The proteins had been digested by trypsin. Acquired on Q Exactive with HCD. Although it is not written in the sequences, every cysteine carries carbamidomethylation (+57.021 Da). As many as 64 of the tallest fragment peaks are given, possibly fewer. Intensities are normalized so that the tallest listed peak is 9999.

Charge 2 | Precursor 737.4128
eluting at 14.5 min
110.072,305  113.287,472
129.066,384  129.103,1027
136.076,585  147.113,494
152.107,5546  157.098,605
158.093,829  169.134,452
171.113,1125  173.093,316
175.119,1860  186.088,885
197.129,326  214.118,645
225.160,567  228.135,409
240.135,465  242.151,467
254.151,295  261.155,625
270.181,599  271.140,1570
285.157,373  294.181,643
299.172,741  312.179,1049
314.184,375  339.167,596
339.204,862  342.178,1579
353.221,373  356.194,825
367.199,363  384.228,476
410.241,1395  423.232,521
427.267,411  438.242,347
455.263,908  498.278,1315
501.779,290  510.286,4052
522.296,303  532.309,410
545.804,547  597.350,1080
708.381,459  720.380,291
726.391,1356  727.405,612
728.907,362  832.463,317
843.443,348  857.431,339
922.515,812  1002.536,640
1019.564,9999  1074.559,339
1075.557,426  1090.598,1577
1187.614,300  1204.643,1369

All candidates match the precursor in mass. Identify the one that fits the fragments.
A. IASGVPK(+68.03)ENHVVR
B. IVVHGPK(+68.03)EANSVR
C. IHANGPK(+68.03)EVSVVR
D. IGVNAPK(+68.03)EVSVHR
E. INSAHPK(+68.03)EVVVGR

Answer: D
Matched b and y fragment ions: 1 for A, 1 for B, 1 for C, 15 for D and 2 for E.

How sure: 99%
Annotated peaks: 110.072 -> imm(H) | 129.103 -> GV-CO internal | 157.098 -> GV internal | 158.093 -> y1-NH3+ | 171.113 -> b2+ | 175.119 -> y1+ | 186.088 -> NA internal | 214.118 -> VN internal | 270.181 -> b3+ | 271.140 -> GVN internal | 285.157 -> VNA internal | 294.181 -> PK(+68.03) internal | 312.179 -> y2+ | 342.178 -> GVNA internal | 367.199 -> b4-NH3+ | 384.228 -> b4+ | 423.232 -> VSVH internal | 427.267 -> a5+ | 455.263 -> b5+ | 498.278 -> y4+ | 501.779 -> y8-NH3++ | 510.286 -> y8++ | 522.296 -> PK(+68.03)EV internal | 545.804 -> y9++ | 597.350 -> y5+ | 708.381 -> y6-H2O+ | 726.391 -> y6+ | 728.907 -> precursor-NH3++ | 922.515 -> y7+ | 1002.536 -> y8-NH3+ | 1019.564 -> y8+ | 1090.598 -> y9+ | 1187.614 -> y10-NH3+ | 1204.643 -> y10+